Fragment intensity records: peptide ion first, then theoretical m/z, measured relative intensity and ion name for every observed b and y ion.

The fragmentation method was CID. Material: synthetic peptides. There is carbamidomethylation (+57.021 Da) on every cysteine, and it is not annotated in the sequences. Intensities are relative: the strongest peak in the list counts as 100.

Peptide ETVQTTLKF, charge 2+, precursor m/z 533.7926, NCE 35
166.086[29] y1
231.098[3] b2
294.181[46] y2
305.184[1] y5^2
330.166[3] b3
369.213[4] y6^2
407.265[12] y3
418.747[8] y7^2
451.253[25] b8^2
458.225[4] b4
469.271[1] y8^2
508.313[21] y4
559.272[2] b5
609.361[43] y5
660.320[2] b6
737.419[100] y6
773.404[22] b7
836.488[10] y7
901.499[27] b8
937.535[1] y8

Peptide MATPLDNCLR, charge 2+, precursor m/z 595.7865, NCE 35
175.119[4] y1
203.085[6] b2
288.203[1] y2
304.133[24] b3
339.155[1] y5^2
395.697[1] y6^2
401.185[1] b4
444.224[72] y7^2
448.234[2] y3
494.748[79] y8^2
514.269[4] b5
530.266[5] y9^2
562.277[9] y4
629.296[4] b6
677.304[9] y5
743.339[1] b7
790.388[4] y6
887.440[100] y7
903.370[1] b8
988.488[11] y8
1016.454[4] b9
1059.525[2] y9

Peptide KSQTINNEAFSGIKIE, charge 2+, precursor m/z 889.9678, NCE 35
261.145[1] y2
344.193[2] b3
389.239[15] y3
445.241[2] b4
458.230[1] b8^2
497.266[1] y9^2
502.324[2] y4
554.288[1] y10^2
558.325[7] b5
559.345[7] y5
567.283[1] b10^2
611.309[1] y11^2
639.310[4] b12^2
646.377[14] y6
672.367[5] b6
695.852[4] b13^2
718.375[1] y13^2
759.899[13] b14^2
782.404[2] y14^2
786.410[3] b7
793.445[12] y7
816.441[100] b15^2
825.920[11] y15^2
864.483[11] y8